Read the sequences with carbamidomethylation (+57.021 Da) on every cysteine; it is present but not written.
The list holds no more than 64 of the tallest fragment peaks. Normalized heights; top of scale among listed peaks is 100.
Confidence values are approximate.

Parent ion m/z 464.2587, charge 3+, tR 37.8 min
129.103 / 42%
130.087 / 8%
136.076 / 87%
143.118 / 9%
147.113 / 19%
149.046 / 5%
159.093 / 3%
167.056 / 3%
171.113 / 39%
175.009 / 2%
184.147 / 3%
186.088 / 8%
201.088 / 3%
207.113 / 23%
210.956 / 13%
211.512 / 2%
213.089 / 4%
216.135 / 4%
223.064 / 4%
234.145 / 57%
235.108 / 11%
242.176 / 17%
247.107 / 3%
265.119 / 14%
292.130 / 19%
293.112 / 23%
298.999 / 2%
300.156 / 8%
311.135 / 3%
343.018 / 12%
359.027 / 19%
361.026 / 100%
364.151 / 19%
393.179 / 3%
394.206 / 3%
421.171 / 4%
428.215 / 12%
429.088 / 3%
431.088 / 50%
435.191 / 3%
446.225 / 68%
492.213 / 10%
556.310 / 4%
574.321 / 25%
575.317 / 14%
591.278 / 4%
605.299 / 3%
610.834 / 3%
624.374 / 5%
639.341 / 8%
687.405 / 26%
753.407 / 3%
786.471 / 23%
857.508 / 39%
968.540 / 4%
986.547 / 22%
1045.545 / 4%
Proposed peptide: LGAYEAVLKPDSK - confident
Molecular formula: C63H103N15O20
Precursor mass error: +2.8 ppm
Matched intensity: 69%
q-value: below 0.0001
Source protein: CTP synthase (pyrG, Q57D05)
Residues: 440-452
Species: Brucella abortus
Neutral mass: 1389.754 Da
What each peak is:
136.076,Imm-Y
446.225,y4
234.145,y2
129.103,y1-18
171.113,b2
857.508,y8
687.405,y6
574.321,y5
293.112,internal YE
207.113,internal AY-28
786.471,y7
986.547,y9
364.151,internal AYE
147.113,y1
292.130,internal GAY
265.119,internal YE-28
575.317,y10^2
428.215,y4-18
235.108,internal AY
143.118,a2
300.156,internal EAV
130.087,y1-17
639.341,y12^2
968.540,y9-18
216.135,y2-18
556.310,y5-18
421.171,internal GAYE
213.089,internal PD
201.088,internal EA
435.191,internal AYEA
610.834,y11^2
605.299,b6

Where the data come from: Material from Brucella abortus was analysed. Conditions of this sample: strain: 104-M; material: cells. The peptides come from proteins digested with trypsin. Recorded on Q Exactive.